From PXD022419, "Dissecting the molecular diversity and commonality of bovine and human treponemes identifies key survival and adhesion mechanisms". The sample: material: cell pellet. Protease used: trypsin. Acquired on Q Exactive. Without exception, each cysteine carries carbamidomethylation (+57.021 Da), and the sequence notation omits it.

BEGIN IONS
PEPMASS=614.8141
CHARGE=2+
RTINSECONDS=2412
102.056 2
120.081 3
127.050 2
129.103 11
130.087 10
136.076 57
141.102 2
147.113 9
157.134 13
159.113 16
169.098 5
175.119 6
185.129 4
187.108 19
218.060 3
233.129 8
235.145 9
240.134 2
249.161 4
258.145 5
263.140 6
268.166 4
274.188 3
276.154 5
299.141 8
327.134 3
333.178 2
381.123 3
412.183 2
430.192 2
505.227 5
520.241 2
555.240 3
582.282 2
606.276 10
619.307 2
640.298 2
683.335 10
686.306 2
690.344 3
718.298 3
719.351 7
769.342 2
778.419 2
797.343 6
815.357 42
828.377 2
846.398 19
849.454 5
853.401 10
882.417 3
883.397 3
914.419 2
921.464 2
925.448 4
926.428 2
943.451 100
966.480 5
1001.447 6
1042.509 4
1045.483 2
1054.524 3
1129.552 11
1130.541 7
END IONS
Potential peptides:
1. VYLYASEEVR (99%)
Theoretical neutral mass: 1227.6136 Da
Matched intensity: 21%
Bonds covered: 7 of 9
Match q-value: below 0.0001
From protein: Cytidylate kinase (cmk, A0AA87TF32)
Residues: 104-113
Order not fixed by the main ion series: S6-E8
Fragment annotation: 175.119 y1, 274.188 y2, 619.307 y5, 690.344 y6, 853.401 y7, 1129.552 y9, 263.140 b2, 235.145 a2, 102.056 immonium E, 136.076 immonium Y
Looks chimeric with: AIYYITGGDEK (2+), giving 147.113 y1, 185.129 b2, 276.154 y2, 505.227 y5, 606.276 y6, 882.417 y8, 1045.483 y9